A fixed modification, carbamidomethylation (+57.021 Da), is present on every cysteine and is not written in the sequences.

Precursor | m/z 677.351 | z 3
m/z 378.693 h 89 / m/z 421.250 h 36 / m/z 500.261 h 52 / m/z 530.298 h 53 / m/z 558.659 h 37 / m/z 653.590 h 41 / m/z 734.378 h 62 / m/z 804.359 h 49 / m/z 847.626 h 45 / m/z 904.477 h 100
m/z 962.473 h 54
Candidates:
1. HRHVPEIEQGLSDVAQSK [60%]
Interpreted peaks:
m/z 378.693 h 89 id b6^2 / m/z 421.250 h 36 id n/a / m/z 500.261 h 52 id n/a / m/z 530.298 h 53 id b4 / m/z 558.659 h 37 id n/a / m/z 653.590 h 41 id n/a / m/z 734.378 h 62 id y7 / m/z 804.359 h 49 id n/a / m/z 847.626 h 45 id n/a / m/z 904.477 h 100 id y9
m/z 962.473 h 54 id n/a

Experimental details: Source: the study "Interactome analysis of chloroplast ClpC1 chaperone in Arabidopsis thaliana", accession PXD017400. The sample under study is from Arabidopsis thaliana. The sample: material: rosette leaf, StrepTactin affinity eluate. The digestion used trypsin. What were the spectra measured on? Q Exactive.